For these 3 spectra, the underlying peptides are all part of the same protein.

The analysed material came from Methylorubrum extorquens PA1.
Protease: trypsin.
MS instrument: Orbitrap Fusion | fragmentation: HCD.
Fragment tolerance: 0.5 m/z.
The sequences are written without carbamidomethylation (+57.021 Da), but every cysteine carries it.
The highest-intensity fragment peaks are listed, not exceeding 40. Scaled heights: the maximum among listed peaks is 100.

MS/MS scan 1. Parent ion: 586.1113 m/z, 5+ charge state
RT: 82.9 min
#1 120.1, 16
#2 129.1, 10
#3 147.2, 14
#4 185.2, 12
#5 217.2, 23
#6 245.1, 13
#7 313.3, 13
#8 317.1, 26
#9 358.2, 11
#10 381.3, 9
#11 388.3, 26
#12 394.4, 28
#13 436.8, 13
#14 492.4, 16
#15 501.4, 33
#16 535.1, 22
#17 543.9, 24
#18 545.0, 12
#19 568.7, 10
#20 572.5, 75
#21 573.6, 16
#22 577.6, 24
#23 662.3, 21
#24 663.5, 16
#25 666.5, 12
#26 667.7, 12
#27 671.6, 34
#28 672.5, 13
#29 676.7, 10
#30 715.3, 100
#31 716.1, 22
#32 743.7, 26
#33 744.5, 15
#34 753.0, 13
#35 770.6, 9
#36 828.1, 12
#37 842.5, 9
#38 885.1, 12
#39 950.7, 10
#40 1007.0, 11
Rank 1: MLLMHANNREDVKEAFAGDIVALAGLK
Certainty: 99%
Alternative assignments: none close
Fragment ions: 147.2 = y1, 317.1 = y3, 388.3 = y4, 501.4 = y5, 572.5 = y6, 671.6 = y7, 245.1 = b2, 358.2 = b3, 950.7 = b16++, 715.3 = b19+++, 753.0 = b20+++, 129.1 = y1-H2O, 217.2 = a2, 120.1 = imm F, 573.6 = y6 isotope, 672.5 = y7 isotope

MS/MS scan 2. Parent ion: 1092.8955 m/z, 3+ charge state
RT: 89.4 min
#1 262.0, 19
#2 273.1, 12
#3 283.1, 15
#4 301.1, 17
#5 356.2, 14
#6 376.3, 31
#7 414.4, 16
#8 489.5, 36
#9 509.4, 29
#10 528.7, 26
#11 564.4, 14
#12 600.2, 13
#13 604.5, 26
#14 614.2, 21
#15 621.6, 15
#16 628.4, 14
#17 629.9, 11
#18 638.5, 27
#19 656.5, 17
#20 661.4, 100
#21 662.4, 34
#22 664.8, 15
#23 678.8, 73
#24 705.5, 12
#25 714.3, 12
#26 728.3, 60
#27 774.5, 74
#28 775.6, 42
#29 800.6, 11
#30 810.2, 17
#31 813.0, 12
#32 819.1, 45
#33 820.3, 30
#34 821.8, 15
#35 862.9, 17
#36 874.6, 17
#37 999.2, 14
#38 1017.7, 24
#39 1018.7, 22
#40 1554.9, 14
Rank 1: GGSVLLEPVM[+15.9949]KVEVVSPEEYTGSVIGDLNSR
Certainty: 99%
Alternative assignments: none close
Fragment ions: 376.3 = y3, 489.5 = y4, 604.5 = y5, 661.4 = y6, 774.5 = y7, 1017.7 = y10, 819.1 = y15++, 874.6 = y24+++, 414.4 = b5, 656.5 = b7, 564.4 = b11++, 614.2 = b12++, 678.8 = b13++, 728.3 = b14++, 810.2 = y15-H2O++, 638.5 = b7-H2O, 628.4 = a7, 509.4 = b6-H2O or y10++, 662.4 = y6 isotope, 775.6 = y7 isotope

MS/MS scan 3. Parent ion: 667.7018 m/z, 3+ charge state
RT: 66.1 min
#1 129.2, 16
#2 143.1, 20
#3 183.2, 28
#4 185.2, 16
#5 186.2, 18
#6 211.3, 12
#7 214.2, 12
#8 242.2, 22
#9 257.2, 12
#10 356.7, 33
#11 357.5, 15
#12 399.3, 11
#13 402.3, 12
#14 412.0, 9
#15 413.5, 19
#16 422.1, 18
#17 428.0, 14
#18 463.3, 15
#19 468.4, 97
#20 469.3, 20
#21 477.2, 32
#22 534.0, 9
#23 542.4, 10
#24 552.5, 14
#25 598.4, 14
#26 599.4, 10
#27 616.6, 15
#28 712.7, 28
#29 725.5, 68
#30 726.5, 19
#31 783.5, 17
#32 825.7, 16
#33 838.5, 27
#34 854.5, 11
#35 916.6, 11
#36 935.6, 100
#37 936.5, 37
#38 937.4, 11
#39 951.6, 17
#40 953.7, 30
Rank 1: VAGKPVCLQLPIGAESSFK
Certainty: 99%
Alternative assignments: none close
Fragment ions: 468.4 = y4, 725.5 = y7, 838.5 = y8, 935.6 = y9, 951.6 = y18++, 552.5 = b6, 356.7 = b7++, 825.7 = b8, 413.5 = b8++, 953.7 = b9, 477.2 = b9++, 534.0 = b10++, 854.5 = b17++, 129.2 = y1-H2O, 469.3 = y4 isotope, 726.5 = y7 isotope, 936.5 = y9 isotope

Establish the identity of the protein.
Elongation factor G (fusA, A9W4P8).

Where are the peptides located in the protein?
VAGKPVCLQLPIGAESSFK (155-173), MLLMHANNREDVKEAFAGDIVALAGLK (355-381), GGSVLLEPVMKVEVVSPEEYTGSVIGDLNSR (596-626).

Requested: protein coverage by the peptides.
11% of the sequence (77 out of 691 residues).